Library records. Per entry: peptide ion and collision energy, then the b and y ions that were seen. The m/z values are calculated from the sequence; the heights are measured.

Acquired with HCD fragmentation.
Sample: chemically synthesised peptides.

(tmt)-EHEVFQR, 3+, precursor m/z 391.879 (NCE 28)
175.1190	21	y1
225.6266	8	y3 2+
248.6395	49	b2 2+
275.1608	2	y4 2+
303.1775	20	y2
313.1608	71	b3 2+
359.2128	36	b1
362.6950	14	b4 2+
408.2116	3	y6 2+
450.2459	100	y3
496.2717	71	b2
500.2585	3	b6 2+
549.3143	63	y4
625.3143	29	b3
678.3569	26	y5
724.3827	4	b4

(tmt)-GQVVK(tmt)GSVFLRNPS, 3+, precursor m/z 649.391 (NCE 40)
203.1026	99	y2
287.1917	31	b1
317.1456	13	y3
367.2032	5	y6 2+
415.2502	70	b2
473.2467	14	y4
485.8261	29	b5 2+
514.3187	72	b3
557.8528	73	b7 2+
586.3307	8	y5
607.3871	100	b8 2+
613.3871	35	b4
680.9213	84	b9 2+
716.9273	16	y11 2+
733.3992	13	y6
737.4633	39	b10 2+
766.4615	11	y12 2+
815.5139	7	b11 2+
830.4908	3	y13 2+
832.4676	8	y7
919.4996	8	y8
976.5211	32	y9
1333.7789	7	y10
1360.8353	3	b9
1432.8474	2	y11

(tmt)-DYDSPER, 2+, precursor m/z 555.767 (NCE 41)
175.1190	80	y1
345.1971	31	b1
401.2143	9	y3
488.2463	100	y4
508.2605	14	b2
623.2874	91	b3
710.3195	38	b4
766.3366	27	y6
936.4148	12	b6

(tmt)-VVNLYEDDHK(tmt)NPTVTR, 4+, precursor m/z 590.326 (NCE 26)
175.1190	6	y1
287.1714	6	y5 2+
329.2386	4	b1
394.5699	29	y8 3+
428.3070	6	b2
432.9122	31	y9 3+
471.2545	15	y10 3+
514.2687	8	y11 3+
522.8218	31	y7 2+
542.3500	50	b3
557.9750	35	b10 3+
568.6232	15	y12 3+
573.3355	38	y5
595.9894	67	b11 3+
606.3179	6	y13 3+
628.3403	2	b12 3+
644.3322	6	y14 3+
648.8647	17	y9 2+
655.4340	69	b4
657.8300	12	b9 2+
662.0228	2	b13 3+
677.3550	4	y15 3+
687.3784	25	y6
695.0457	4	b14 3+
706.3782	52	y10 2+
728.7282	4	b15 3+
770.8995	100	y11 2+
818.4974	10	b5
852.4312	38	y12 2+
893.4804	6	b11 2+
908.9732	2	y13 2+
947.5400	6	b6
1062.5669	12	b7
1177.5939	12	b8

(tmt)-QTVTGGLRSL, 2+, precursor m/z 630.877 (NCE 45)
132.1019	11	y1
219.1339	27	y2
358.2288	81	b1
459.2765	94	b2
558.3448	46	b3
565.3300	11	b9 2+
602.3621	23	y6
659.3926	27	b4
703.4097	18	y7
716.4140	23	b5
773.4355	100	b6
802.4781	16	y8
886.5195	19	b7
903.5258	42	y9

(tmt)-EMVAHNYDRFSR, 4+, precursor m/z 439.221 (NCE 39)
175.1190	42	y1
262.1510	9	y2
283.1639	30	y4 2+
359.2128	100	b1
365.5091	27	y8 3+
399.2125	7	b5 2+
409.2194	18	y3
422.2090	19	y6 2+
456.2340	6	b6 2+
479.2305	64	y7 2+
490.2533	92	b2
547.7599	48	y8 2+
565.3205	6	y4
583.2785	29	y9 2+
589.3217	50	b3
632.8127	6	y10 2+
660.3588	37	b4

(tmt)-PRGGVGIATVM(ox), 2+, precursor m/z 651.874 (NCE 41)
166.0532	100	y1
265.1216	28	y2
377.2321	31	b6 2+
433.7741	41	b7 2+
469.2927	61	b8 2+
483.3241	5	b2
519.8165	23	b9 2+
569.3507	4	b10 2+
696.4354	5	b5
753.4569	49	b6
866.5410	42	b7
937.5781	43	b8
1038.6257	28	b9

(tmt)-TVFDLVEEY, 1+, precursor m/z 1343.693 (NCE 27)
331.2179	7	b1
430.2863	15	b2
577.3547	15	b3
692.3817	79	b4
805.4657	64	b5
904.5341	100	b6
1013.4826	1	y8
1033.5768	72	b7
1162.6193	92	b8